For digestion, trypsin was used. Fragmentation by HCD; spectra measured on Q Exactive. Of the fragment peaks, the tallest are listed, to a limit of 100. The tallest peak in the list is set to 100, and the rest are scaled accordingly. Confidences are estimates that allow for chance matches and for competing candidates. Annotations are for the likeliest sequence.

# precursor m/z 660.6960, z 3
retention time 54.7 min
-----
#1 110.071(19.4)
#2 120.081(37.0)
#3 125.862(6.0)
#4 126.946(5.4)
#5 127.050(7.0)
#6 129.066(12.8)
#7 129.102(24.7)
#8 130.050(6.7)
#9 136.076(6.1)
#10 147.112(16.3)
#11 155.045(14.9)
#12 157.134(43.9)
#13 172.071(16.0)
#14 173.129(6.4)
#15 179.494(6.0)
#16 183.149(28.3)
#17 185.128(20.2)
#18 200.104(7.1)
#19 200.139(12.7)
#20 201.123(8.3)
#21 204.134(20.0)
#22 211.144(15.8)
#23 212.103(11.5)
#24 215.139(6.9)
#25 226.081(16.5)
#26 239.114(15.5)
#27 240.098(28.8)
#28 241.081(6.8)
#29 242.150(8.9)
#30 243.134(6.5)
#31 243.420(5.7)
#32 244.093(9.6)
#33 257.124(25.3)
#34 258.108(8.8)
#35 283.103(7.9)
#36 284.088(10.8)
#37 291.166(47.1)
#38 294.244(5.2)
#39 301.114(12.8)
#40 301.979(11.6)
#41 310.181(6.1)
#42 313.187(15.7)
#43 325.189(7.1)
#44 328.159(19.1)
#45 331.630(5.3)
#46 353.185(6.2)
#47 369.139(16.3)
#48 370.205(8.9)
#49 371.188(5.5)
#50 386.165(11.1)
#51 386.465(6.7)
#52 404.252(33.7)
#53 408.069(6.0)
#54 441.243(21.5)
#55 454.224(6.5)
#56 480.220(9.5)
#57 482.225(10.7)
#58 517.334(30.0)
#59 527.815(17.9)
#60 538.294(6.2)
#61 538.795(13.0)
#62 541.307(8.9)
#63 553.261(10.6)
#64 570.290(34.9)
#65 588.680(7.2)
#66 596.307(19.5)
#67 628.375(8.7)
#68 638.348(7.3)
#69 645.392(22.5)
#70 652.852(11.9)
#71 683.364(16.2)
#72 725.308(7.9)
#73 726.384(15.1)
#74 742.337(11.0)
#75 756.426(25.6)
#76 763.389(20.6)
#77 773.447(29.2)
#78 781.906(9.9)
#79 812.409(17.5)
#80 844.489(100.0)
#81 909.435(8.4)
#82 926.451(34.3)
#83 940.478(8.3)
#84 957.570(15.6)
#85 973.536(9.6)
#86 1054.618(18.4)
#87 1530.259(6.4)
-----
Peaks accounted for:
129.102 y1-H2O
147.112 y1
157.134 a2
173.129 internal-LS-CO
183.149 internal-PL-CO
185.128 b2
200.104 internal-AQ
201.123 internal-LS
204.134 y2
211.144 internal-PL
212.103 internal-NP
215.139 internal-EI-CO
226.081 internal-EN-H2O
240.098 internal-QE-H2O
242.150 internal-IQ
243.134 internal-EI
244.093 internal-EN
257.124 internal-QQ
258.108 internal-QE
291.166 y3
313.187 b3
325.189 internal-NPL
328.159 internal-AQQ
370.205 internal-IQQ
386.165 internal-QQE
404.252 y4
441.243 b4
517.334 y5
527.815 y10²⁺
538.294 internal-PLAQQ
553.261 b5-NH3
570.290 b5
628.375 y6-NH3
645.392 y6
683.364 b6
756.426 y7-NH3
773.447 y7
812.409 b7
844.489 y8
909.435 b8-NH3
926.451 b8
957.570 y9
1054.618 y10
Sequences that fit: {"AIQQEIENPLAQQILSGK": "99%"}
Mods: none
Chemical formula: C86H146N24O29
Calculated mass: 1979.0688 Da
Precursor mass error: -1.3 ppm
Intensity explained: 65%
Bond coverage: 16 of 17
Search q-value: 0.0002
Precursor neutral mass: 1979.066 Da
Order not fixed by the main ion series: A1-I2